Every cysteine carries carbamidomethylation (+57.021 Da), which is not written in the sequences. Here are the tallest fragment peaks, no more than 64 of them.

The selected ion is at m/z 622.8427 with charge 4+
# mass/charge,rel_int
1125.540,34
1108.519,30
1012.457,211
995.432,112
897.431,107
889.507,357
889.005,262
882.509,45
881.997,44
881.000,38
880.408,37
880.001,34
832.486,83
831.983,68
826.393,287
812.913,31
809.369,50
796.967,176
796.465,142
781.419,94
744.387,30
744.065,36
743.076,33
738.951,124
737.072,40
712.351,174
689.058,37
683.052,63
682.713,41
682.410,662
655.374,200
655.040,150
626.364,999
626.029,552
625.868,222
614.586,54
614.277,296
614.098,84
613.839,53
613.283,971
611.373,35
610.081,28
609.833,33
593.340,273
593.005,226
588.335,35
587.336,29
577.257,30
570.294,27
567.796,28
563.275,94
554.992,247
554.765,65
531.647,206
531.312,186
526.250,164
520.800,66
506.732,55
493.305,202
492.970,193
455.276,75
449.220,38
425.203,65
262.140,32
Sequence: IKDPM(ox)RAIVPILLDANVSTYDK
Est. probability: 99%
Modified residues: oxidation on M5 | Error: +0.4 ppm | Explained intensity: 88% | Backbone bonds with an ion: 12 of 21 | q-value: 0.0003 | From protein: Syntaxin-binding protein 1 (Stxbp1, O08599) | Organism: Mus musculus | Order not shown by the fragments: I1-V9, P10-I11
Assigned peaks:
| m/z | ion |
|---|---|
| 262.140 | y(2) |
| 425.203 | y(3) |
| 449.220 | y(8)++ |
| 455.276 | b(12)+++ |
| 492.970 | b(13)+++ |
| 493.305 | b(13)+++ isotope |
| 506.732 | y(9)++ |
| 520.800 | b(9)++ |
| 526.250 | y(4) |
| 531.312 | b(14)+++ |
| 531.647 | b(14)+++ isotope |
| 554.765 | y(10)-NH3++ |
| 554.992 | b(15)+++ |
| 563.275 | y(10)++ |
| 593.005 | b(16)+++ |
| 593.340 | b(16)+++ isotope |
| 613.283 | y(5) |
| 625.868 | b(11)++ |
| 626.029 | b(17)+++ |
| 626.364 | b(17)+++ isotope |
| 655.040 | b(18)+++ |
| 655.374 | b(18)+++ isotope |
| 682.410 | b(12)++ |
| 712.351 | y(6) |
| 738.951 | b(13)++ |
| 743.076 | b(20)+++ |
| 781.419 | b(21)+++ |
| 796.465 | b(14)++ |
| 796.967 | b(14)++ isotope |
| 809.369 | y(7)-NH3 |
| 826.393 | y(7) |
| 831.983 | b(15)++ |
| 832.486 | b(15)++ isotope |
| 880.001 | b(16)-H2O++ |
| 880.408 | y(8)-NH3 |
| 889.005 | b(16)++ |
| 889.507 | b(16)++ isotope |
| 897.431 | y(8) |
| 995.432 | y(9)-NH3 |
| 1012.457 | y(9) |
| 1108.519 | y(10)-NH3 |
| 1125.540 | y(10) |

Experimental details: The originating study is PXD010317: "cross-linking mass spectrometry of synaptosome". The sample was prepared from Mus musculus. Sample conditions: run type: fraction series; strain: C57BL/6; material: hippocampus; extract: synaptosome fraction; treatment: DSSO cross-linking; fraction: SCX fraction 18. The enzyme used for digestion was trypsin. The fragmentation method was CID, and the measurements were made on LTQ Orbitrap Elite.